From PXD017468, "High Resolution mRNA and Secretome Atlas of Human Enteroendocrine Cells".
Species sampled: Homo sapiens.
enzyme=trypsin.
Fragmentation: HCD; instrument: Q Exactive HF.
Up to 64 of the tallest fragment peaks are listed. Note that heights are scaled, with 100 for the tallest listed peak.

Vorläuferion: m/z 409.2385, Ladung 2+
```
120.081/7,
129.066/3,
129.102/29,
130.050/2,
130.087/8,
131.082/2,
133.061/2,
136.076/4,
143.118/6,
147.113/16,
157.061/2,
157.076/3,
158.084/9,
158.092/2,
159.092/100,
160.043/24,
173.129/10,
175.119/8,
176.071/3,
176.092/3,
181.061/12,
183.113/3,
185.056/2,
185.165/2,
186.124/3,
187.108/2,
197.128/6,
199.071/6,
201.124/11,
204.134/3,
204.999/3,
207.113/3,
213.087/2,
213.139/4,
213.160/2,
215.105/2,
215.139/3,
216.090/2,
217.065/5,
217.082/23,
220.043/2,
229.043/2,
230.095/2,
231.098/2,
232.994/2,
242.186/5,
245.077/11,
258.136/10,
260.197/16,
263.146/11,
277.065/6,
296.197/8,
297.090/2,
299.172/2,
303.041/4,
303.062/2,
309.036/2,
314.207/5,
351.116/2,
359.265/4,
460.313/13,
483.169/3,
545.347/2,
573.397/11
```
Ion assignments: y1 +K (147.113), y2 +L (260.197), y3 +V (359.265), y4 +T (460.313), y5 +I (573.397), b2 +DE (245.077), y1-18 (129.102), y1-17 (130.087), y2-18 (242.186), a2 (217.082), int. ITV-18 (296.197), int. ITV (314.207)
Candidate sequences:
1) DEITVLK (99%)
Chemical formula: C36H64N8O13
Mass error: +3.9 ppm
Matched intensity: 32%
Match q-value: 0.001
From protein: Echinoderm microtubule-associated protein-like 4 (EML4, Q9HC35)
Position in protein: 36-42
Precursor neutral mass: 816.462 Da
Residues the ladder does not order: D1-E2